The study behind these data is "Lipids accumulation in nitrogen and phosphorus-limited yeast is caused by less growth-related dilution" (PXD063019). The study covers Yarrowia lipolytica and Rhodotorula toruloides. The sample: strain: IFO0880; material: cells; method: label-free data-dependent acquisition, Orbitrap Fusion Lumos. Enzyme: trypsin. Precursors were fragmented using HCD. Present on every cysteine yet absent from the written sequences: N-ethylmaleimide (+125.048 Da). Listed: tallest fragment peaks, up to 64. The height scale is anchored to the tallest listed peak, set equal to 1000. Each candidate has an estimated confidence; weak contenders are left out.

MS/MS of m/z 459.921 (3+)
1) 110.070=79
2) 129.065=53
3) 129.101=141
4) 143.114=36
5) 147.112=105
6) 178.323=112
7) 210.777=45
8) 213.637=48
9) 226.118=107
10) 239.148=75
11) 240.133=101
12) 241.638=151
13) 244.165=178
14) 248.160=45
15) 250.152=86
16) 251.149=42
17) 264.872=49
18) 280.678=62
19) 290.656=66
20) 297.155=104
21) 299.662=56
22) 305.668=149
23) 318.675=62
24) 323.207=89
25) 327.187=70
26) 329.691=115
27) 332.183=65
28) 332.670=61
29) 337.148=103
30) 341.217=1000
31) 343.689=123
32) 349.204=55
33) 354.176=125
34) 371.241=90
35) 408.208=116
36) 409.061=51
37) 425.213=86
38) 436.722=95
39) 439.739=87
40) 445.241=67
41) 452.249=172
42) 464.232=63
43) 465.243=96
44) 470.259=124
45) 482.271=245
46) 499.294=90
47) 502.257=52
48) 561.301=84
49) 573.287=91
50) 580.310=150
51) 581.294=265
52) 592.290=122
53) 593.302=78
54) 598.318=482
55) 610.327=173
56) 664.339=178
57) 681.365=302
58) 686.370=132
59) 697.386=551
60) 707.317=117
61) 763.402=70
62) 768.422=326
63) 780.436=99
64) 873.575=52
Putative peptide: KQPQQAVQEPPK
Posterior probability: 0.99
PTMs: none; Backbone bonds with an ion: 9 of 11; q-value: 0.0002; Measured neutral mass: 1376.741 Da
Interpreted peaks: y1 at 147.112, y2 at 244.165, y3 at 341.217, y4 at 470.259, y5 at 598.318, y5++ at 299.662, y6 at 697.386, y7 at 768.422, y10++ at 561.301, b4 at 482.271, b4++ at 241.638, b5 at 610.327, b5++ at 305.668, b6 at 681.365, b7 at 780.436, y1-H2O at 129.101, y3-H2O at 323.207, y4-H2O at 452.249, y5-H2O at 580.310, y5-NH3 at 581.294, y5-H2O++ at 290.656, y8-H2O++ at 439.739, b2-H2O at 239.148, b2-NH3 at 240.133, b4-NH3 at 465.243, b5-NH3 at 593.302, b5-NH3++ at 297.155, b6-NH3 at 664.339, b6-H2O++ at 332.183, b6-NH3++ at 332.670, b7-NH3 at 763.402, internal QP at 226.118, internal QPQ at 354.176, internal PQQA at 425.213
Probable second peptide in the scan: LHHGGALEGQEDGADTTK [z=4] - y2 at 248.160, b2 at 251.149, y4 at 464.232, b6 at 573.287, y6 at 592.290, b7 at 686.370, y7 at 707.317